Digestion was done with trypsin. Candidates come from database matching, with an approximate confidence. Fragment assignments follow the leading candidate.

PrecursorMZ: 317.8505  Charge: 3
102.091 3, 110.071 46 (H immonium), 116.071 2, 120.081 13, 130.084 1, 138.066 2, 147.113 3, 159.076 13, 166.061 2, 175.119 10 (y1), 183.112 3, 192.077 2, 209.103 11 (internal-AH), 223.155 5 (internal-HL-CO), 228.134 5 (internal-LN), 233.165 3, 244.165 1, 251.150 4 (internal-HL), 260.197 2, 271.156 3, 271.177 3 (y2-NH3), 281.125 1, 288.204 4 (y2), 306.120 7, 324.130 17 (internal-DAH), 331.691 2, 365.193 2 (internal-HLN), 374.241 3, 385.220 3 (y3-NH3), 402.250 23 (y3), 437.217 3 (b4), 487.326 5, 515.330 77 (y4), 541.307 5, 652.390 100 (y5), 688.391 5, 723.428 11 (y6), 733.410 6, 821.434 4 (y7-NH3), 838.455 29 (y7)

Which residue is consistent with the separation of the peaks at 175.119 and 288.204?
Subtraction gives 113.085, which matches the residue mass of leucine or isoleucine (L/I) (113.084).

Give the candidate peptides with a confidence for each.
* LDAHLNLR	confident

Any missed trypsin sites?
None were missed.